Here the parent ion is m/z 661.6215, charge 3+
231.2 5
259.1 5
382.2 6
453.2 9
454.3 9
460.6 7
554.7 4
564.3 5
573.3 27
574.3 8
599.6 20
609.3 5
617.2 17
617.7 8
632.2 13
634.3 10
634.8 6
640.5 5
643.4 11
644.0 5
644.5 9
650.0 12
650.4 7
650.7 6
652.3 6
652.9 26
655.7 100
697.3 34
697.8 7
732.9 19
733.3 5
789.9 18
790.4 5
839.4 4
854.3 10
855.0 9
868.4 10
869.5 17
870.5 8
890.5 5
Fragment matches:
617.2  y10^2+
697.3  y11^2+ +C(+57.02)
732.9  y12^2+ +A
789.9  y13^2+ +N
854.3  y14^2+ +E
259.1  b2-NH3
573.3  b5-NH3
839.4  b14-H2O^2+
655.7  parent-H2O^3+
574.3  b5-NH3 isotope
Ranked matches:
#1 QFENAC(+57.02)NQAYM(+15.99)QGHIR (confidence 0.90)
Mods: carbamidomethylation on C6 and oxidation on M11
Chemical formula: C82H123N27O27S2
Calculated monoisotopic mass: 1981.8523 Da
Precursor mass error: -4.9 ppm
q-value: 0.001
From protein: Transketolase-like pyrimidine-binding domain-containing protein (AB1Y20_007829, A0AB34ISY3)
Residues: 112-127
Species: Prymnesium parvum
Residues the ladder does not order: Q1-F2, N7-R16

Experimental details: Organism of origin: Prymnesium parvum. Experimental condition: strain: 12B1; material: lyophilized cell pellet; extract: tryptic peptides (urea/SDS lysate). Enzyme used for proteolysis: trypsin. Spectra were acquired by CID fragmentation; the instrument was Orbitrap Fusion. Fragment m/z values are accurate only to about 0.5.